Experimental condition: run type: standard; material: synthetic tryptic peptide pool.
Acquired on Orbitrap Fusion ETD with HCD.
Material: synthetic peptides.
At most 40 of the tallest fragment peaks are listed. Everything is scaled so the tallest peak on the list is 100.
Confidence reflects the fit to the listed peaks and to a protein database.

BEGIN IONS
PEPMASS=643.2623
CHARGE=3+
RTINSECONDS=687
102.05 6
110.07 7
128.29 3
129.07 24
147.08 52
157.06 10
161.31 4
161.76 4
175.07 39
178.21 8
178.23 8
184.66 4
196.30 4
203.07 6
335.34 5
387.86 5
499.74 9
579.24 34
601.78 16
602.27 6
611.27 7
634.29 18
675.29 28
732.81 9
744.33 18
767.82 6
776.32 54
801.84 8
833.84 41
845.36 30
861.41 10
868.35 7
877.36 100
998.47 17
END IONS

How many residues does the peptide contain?
It has 17 residues.

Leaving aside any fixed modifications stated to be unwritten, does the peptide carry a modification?
Yes: oxidation on M7.

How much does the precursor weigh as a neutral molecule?
It comes to 1926.765 Da, via (m/z − 1.00728) × 3.

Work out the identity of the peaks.
  861.41 y7
  998.47 y8 +H
  499.74 y8²⁺
  601.78 y10²⁺ +GF
  675.29 y11²⁺ +M[+15.9949]
  732.81 y12²⁺ +D
  776.32 y13²⁺ +S
  833.84 y14²⁺ +D
  877.36 y15²⁺ +S
  175.07 b2 +SS
  744.33 y13-CH4SO²⁺
  767.82 y13-NH3²⁺
  801.84 y14-CH4SO²⁺
  845.36 y15-CH4SO²⁺
  868.35 y15-H2O²⁺
  157.06 b2-H2O
  147.08 a2
  203.07 int SD
  102.05 immonium E
  110.07 immonium H

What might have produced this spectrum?
SSSDSDM[+15.9949]GFHESQQNQK
Assignment confidence: very strong